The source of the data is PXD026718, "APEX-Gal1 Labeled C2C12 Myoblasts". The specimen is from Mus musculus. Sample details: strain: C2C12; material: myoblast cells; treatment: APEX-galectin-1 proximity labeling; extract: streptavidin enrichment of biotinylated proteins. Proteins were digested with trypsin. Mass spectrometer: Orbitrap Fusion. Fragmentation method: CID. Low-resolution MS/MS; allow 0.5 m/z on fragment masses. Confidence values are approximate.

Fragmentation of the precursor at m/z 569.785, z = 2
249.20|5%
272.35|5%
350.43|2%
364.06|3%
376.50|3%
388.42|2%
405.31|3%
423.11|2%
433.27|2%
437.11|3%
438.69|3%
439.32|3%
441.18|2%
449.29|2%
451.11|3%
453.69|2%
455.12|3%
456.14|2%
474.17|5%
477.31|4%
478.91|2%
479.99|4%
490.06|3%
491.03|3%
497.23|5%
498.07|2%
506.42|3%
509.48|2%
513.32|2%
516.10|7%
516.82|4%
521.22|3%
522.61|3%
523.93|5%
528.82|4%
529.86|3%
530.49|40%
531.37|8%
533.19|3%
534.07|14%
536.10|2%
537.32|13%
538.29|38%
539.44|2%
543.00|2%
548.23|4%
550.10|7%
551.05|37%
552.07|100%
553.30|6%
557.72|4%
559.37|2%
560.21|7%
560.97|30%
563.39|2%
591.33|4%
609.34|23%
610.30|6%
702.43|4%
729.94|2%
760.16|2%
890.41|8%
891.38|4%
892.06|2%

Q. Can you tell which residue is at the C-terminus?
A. Lysine (K)

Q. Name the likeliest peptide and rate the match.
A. TM[+15.9949]TSGDPGK[+229.1629]
Probability correct: 98%
Alternatives: nothing close

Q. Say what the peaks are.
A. b2 = 249.20; y1 = 376.50; y2 = 433.27; y3 = 530.49; y3 iso1 = 531.37; precursor-H2O++ = 560.97; b6-H2O = 591.33; b6 = 609.34; b6 iso1 = 610.30; y5 = 702.43

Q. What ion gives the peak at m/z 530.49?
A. The peak at m/z 530.49 is assigned to y3, which represents the last 3 residues (PGK), charge 1+.

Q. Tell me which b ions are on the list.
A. b2 and b6.

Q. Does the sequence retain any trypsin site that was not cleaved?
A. None.